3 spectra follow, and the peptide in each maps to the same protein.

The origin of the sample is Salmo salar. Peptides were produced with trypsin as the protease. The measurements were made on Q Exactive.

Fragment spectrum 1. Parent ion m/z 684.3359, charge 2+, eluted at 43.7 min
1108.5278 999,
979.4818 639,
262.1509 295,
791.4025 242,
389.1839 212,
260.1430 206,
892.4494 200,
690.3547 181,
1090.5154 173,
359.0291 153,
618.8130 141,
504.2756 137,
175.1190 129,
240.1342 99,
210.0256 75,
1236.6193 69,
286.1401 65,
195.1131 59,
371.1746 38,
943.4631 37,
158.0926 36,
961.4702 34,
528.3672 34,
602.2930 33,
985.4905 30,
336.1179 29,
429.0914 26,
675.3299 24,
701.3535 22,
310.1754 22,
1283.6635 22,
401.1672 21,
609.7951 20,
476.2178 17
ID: MKESTTWLESR (0.99)
Assigned peaks:
1108.5278  y9
979.4818  y8
262.1509  y2
791.4025  y6
389.1839  b3
260.1430  b2
892.4494  y7
690.3547  y5
1090.5154  y9-H2O
618.8130  y10^2
504.2756  y4
175.1190  y1
1236.6193  y10
371.1746  b3-H2O
158.0926  y1-NH3
961.4702  y8-H2O
675.3299  precursor-H2O^2
476.2178  b4

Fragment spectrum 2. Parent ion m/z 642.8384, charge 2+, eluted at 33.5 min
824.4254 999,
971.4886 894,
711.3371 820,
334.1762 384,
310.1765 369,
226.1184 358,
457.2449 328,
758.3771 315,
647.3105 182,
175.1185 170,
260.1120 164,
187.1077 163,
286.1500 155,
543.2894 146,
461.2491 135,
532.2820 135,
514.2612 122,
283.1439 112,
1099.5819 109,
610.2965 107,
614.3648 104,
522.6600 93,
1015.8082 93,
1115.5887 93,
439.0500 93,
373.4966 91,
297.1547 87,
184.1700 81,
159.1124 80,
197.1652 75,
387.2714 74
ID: ANKFLTSGYQR (0.99)
Assigned peaks:
824.4254  y7
971.4886  y8
711.3371  y6
175.1185  y1
286.1500  y2-NH3
461.2491  b4
1099.5819  y9
610.2965  y5
297.1547  b3-NH3
Another precursor seems to contribute: ERVEPFVSQAHDTAGQR [z=3] - b4 514.2612, y5 532.2820, y6 647.3105, b6 758.3771

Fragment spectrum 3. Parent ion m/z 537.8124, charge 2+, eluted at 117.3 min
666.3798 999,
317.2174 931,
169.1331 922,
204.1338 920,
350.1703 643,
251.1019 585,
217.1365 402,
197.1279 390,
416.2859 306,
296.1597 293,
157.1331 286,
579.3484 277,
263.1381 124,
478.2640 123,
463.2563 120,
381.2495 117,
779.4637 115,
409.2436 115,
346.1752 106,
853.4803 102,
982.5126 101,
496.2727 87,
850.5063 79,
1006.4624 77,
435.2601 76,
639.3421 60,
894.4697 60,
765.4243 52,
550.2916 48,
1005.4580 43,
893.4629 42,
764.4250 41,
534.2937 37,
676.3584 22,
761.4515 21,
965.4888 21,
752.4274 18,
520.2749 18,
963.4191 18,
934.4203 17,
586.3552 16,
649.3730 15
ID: [Gln->pyro-Glu]-QIALSYVIGK (0.99)
Assigned peaks:
666.3798  y6
317.2174  y3
204.1338  y2
350.1703  internal-SYV
251.1019  internal-SY
197.1279  a2
416.2859  y4
296.1597  b3
579.3484  y5
263.1381  internal-YV
478.2640  b5-H2O
463.2563  internal-LSYV
381.2495  a4
779.4637  y7
409.2436  b4
853.4803  b8-H2O
496.2727  b5
850.5063  y8
761.4515  y7-H2O

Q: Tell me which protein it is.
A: Alpha-2-macroglobulin isoform X1 (LOC106612536, A0ABM3FAW8).

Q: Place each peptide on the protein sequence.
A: QIALSYVIGK (349-358), ANKFLTSGYQR (1022-1032), MKESTTWLESR (1077-1087).

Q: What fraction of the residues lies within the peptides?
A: Of the 1464 residues in the protein, the peptides cover 32, or 2%.